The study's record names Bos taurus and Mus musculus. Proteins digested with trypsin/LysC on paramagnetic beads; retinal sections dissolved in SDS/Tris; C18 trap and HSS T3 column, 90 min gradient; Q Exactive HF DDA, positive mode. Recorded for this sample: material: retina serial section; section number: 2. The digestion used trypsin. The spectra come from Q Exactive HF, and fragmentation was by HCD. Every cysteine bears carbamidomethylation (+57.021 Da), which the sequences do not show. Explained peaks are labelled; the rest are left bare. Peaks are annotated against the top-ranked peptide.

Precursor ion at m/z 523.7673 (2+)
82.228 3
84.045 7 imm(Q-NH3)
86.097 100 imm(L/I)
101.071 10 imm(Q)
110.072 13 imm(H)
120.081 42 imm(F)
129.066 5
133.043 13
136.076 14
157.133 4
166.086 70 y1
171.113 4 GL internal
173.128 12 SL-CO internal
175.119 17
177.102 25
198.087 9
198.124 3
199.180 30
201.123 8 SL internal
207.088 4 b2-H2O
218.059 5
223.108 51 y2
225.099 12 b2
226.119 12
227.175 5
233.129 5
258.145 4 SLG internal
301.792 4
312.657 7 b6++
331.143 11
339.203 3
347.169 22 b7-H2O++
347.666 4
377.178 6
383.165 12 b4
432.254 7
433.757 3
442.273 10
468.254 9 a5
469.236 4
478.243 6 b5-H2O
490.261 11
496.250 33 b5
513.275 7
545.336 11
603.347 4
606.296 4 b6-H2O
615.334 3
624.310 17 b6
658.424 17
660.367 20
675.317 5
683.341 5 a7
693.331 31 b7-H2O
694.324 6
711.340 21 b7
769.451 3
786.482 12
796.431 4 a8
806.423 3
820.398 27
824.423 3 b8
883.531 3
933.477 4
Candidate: HSTGLQSLGF, probability 0.99
Theoretical neutral mass: 1045.5193 Da
Intensity explained: 60%
Observed mass: 1045.520 Da